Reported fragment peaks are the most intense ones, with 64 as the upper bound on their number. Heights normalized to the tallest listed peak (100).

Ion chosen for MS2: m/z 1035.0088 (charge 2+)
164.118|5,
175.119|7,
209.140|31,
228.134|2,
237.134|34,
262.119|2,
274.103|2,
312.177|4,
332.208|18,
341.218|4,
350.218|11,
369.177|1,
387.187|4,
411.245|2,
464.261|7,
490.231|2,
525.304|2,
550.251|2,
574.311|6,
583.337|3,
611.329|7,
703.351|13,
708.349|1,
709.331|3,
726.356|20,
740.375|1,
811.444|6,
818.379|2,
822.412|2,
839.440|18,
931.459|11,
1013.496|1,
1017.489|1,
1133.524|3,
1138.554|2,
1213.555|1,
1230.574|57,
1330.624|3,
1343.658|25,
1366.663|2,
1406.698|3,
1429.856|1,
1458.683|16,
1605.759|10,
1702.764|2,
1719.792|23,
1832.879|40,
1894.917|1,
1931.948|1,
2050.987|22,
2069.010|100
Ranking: {"HVINFDLPSDIDEYVHR": "secure, 99%"}
Mods: none | Molecular formula: C93H137N25O29 | Precursor error: +0.8 ppm | Share of listed intensity explained: 90% | Cleavages seen: 15 of 16 | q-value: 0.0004 | Order not fixed by the main ion series: S9-D10
Ions assigned: y(1) 175.119, y(2) 312.177, y(3) 411.245, y(4) 574.311, y(5) 703.351, y(6) 818.379, y(7) 931.459, y(9) 1133.524, y(10) 1230.574, y(11) 1343.658, y(12) 1458.683, y(13) 1605.759, y(14) 1719.792, y(15) 1832.879, y(16) 1931.948, b(2) 237.134, b(3) 350.218, b(4) 464.261, b(5) 611.329, b(6) 726.356, b(7) 839.440, b(10) 1138.554, b(12) 1366.663, y(10)-NH3 1213.555, y(14)-NH3 1702.764, b(3)-H2O 332.208, b(6)-H2O 708.349, b(6)-NH3 709.331, b(7)-NH3 822.412, a(2) 209.140, a(5) 583.337, a(7) 811.444, precursor 2069.010, internal IN 228.134, internal NF 262.119, internal INFD 490.231

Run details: The sample originates from Nematostella vectensis. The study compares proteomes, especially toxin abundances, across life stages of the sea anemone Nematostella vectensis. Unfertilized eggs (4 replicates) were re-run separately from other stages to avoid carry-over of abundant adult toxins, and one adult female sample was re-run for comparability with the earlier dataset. Eggs dejellied with cysteine; lysis in 8 M urea/ammonium bicarbonate, DTT/iodoacetamide, trypsin digestion, C18 StageTip desalting; nanoUHPLC 180-min gradient on 50 cm PepMap C18, Q Exactive Plus, data-dependent top-15 HCD. Enzyme: trypsin. Multiply charged fragments may be listed at their singly charged m/z, since the data were charge-deconvoluted.